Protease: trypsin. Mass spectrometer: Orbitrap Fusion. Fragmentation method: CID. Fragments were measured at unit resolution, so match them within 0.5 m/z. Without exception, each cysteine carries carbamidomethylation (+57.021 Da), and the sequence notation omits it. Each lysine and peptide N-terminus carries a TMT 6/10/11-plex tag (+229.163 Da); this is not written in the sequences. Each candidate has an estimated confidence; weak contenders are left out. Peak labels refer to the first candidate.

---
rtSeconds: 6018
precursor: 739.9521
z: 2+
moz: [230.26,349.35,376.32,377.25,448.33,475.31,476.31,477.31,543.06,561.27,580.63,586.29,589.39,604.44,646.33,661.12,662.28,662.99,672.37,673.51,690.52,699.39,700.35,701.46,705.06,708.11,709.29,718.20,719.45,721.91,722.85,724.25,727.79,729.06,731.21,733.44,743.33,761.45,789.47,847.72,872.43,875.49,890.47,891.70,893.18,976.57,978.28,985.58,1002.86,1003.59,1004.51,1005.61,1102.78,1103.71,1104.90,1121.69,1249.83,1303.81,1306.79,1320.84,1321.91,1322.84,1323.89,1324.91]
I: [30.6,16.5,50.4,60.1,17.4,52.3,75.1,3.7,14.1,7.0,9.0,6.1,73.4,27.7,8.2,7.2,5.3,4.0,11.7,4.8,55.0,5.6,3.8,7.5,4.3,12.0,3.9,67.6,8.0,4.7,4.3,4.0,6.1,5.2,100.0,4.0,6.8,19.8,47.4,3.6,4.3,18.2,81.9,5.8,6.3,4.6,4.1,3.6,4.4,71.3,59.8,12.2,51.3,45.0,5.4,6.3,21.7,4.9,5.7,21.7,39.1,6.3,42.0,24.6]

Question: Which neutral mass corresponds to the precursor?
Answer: Neutral mass = 2 × (m/z − 1.00728) = 1477.890 Da.

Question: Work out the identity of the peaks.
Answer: 376.32 (y1 +K) | 475.31 (y2 +V) | 604.44 (y3 +E) | 789.47 (y5 +AN) | 890.47 (y6 +T) | 1003.59 (y7 +L) | 1102.78 (y8 +V) | 377.25 (b1 +F) | 476.31 (b2 +V) | 589.39 (b3 +L) | 690.52 (b4 +T) | 761.45 (b5 +A) | 875.49 (b6 +N) | 586.29 (y3-H2O) | 701.46 (y4-NH3) | 872.43 (y6-H2O) | 985.58 (y7-H2O) | 543.06 (y8-H2O++) | 672.37 (b4-H2O) | 349.35 (a1) | 448.33 (a2) | 561.27 (a3) | 733.44 (a5) | 976.57 (a7) | 731.21 (prec-H2O++) | 477.31 (b2 isotope) | 673.51 (b4-H2O isotope)

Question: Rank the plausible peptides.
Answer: FVLTANEVK
Confidence: 0.99

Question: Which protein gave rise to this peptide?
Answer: Fe-hydrogenase (PAPYR_8158, A0ABQ8UGQ1), residues 361 to 369 (other genes whose proteins hold it: 1).

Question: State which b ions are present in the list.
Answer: b1, b2, b3, b4, b5 and b6.